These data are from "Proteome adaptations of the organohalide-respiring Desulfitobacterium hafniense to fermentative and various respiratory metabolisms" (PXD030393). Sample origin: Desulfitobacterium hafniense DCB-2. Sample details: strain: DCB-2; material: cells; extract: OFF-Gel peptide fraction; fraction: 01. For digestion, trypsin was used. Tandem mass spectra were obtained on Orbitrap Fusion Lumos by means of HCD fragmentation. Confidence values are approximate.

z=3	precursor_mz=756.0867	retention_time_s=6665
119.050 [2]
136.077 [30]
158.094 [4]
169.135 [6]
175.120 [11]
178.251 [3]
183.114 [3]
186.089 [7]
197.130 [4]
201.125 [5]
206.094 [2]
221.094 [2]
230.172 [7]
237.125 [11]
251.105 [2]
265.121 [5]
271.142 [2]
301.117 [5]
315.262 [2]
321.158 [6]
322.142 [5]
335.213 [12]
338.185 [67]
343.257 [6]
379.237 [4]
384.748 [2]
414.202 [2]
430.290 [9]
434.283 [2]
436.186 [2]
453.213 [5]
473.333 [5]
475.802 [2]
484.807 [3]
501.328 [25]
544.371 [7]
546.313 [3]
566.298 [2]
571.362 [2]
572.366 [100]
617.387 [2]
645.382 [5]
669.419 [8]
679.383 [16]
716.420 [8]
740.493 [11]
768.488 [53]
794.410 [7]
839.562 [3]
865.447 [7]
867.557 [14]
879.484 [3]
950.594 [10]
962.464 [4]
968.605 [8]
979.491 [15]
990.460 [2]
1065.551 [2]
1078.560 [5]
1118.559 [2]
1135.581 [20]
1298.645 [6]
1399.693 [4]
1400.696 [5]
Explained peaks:
| m/z | ion |
|---|---|
| 175.120 | y1 |
| 338.185 | y2 |
| 453.213 | y3 |
| 566.298 | y4 |
| 679.383 | y5 |
| 794.410 | y6 |
| 865.447 | y7 |
| 979.491 | y8 |
| 1078.560 | y9 |
| 1135.581 | y10 |
| 1298.645 | y11 |
| 1399.693 | y12 |
| 343.257 | b1 |
| 430.290 | b2 |
| 501.328 | b3 |
| 572.366 | b4 |
| 669.419 | b5 |
| 768.488 | b6 |
| 867.557 | b7 |
| 968.605 | b8 |
| 158.094 | y1-NH3 |
| 321.158 | y2-NH3 |
| 436.186 | y3-NH3 |
| 962.464 | y8-NH3 |
| 1118.559 | y10-NH3 |
| 950.594 | b8-H2O |
| 315.262 | a1 |
| 473.333 | a3 |
| 544.371 | a4 |
| 740.493 | a6 |
| 839.562 | a7 |
| 169.135 | int PV-CO |
| 183.114 | int VT-H2O |
| 186.089 | int NA |
| 197.130 | int PV |
| 201.125 | int VT |
| 221.094 | int YG |
| 237.125 | int TY-CO |
| 265.121 | int TY |
| 271.142 | int GVN |
| 301.117 | int NAD |
| 322.142 | int TYG |
| 414.202 | int NADL |
| 136.077 | Imm-Y |
| 230.172 | tag ion |
| 1400.696 | y12 13C |
Match: (tmt)-LSAAPVVTYGVNADLLDYR (confidence 99%)
Mass error: +7.7 ppm
Matched intensity: 90%
Backbone bonds with an ion: 18 of 18
Source protein: UDP-N-acetylmuramoyl-L-alanyl-D-glutamate--2,6-diaminopimelate ligase (murE, B8FT61)
Position in protein: 255-273
Organism: Desulfitobacterium hafniense
Observed mass: 2265.238 Da
Stretches of unproven order: none